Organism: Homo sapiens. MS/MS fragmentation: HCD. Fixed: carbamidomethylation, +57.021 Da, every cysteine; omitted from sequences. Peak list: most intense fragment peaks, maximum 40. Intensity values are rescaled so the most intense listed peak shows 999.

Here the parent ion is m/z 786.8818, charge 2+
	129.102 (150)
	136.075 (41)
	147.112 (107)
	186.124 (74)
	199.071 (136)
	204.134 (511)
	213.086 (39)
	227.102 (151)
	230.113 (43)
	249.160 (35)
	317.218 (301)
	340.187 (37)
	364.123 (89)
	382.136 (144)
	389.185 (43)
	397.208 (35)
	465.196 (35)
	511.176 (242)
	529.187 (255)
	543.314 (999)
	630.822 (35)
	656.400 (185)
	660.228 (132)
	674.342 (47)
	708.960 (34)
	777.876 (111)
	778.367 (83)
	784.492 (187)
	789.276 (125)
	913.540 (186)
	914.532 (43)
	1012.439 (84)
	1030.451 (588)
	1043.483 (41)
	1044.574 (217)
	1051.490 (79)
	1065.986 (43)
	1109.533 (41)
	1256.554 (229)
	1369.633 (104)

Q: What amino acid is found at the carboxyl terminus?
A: Lysine (K).

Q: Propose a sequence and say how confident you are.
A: [Gln->pyro-Glu]-QNSSEMEKIPEIGK
Match confidence: near certain, 99%
Runners-up: n/a

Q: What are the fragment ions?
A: 543.31 y5, 1030.45 b9, 204.13 y2, 317.22 y3, 529.19 b5, 511.18 b5-H2O, 1256.55 b11, 1044.57 y9, 784.49 y7, 913.54 y8, 656.40 y6, 227.10 int. PE, 129.10 y1-H2O, 382.14 b4-H2O, 660.23 b6, 789.28 b7, 777.88 p-H2O++, 147.11 y1, 1369.63 b12, 1012.44 b9-H2O, 778.37 p-NH3++, 186.12 y2-H2O, 674.34 y12++, 389.19 int. MEK, 340.19 int. IPE, 630.82 y11++, 397.21 int. PEIG

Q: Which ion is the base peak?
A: Ion y5 is the peak at m/z 543.314: the last 5 residues (PEIGK), charge 1+.